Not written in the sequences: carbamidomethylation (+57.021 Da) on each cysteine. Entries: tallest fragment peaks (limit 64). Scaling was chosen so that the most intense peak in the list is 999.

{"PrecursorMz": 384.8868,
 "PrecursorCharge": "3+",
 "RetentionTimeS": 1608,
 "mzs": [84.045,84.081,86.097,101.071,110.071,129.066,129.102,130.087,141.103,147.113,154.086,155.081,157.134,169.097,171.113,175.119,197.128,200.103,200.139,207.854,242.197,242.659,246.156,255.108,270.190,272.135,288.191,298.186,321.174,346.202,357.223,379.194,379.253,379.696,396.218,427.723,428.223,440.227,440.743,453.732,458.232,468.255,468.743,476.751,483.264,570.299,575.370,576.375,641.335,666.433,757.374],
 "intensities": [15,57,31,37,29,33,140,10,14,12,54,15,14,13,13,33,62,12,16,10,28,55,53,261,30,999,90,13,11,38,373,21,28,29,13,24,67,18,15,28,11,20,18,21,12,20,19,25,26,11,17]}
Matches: {"AKQALASHGAAK": 0.90}
PTMs: none; Intensity explained: 16%; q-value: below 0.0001; Species: Amycolatopsis mediterranei; Precursor neutral mass: 1151.639 Da; Residues whose order the peaks leave open: A1-K2, Q3-L5, G9-A10
Fragment ions: 84.045: imm(Q-NH3); 84.081: imm(K-NH3); 86.097: imm(L/I); 101.071: imm(Q); 110.071: imm(H); 129.102: y1-H2O; 130.087: y1-NH3; 147.113: y1; 200.139: b2; 321.174: y7(2+); 346.202: y4; 468.255: b10(2+); 468.743: y10-NH3(2+); 483.264: y5; 570.299: y6; 641.335: y7

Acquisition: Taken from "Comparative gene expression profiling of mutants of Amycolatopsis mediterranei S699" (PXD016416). Material from Amycolatopsis mediterranei S699 was analysed. Sample conditions: material: cells. The proteins had been digested by trypsin. Spectrometer: Q Exactive.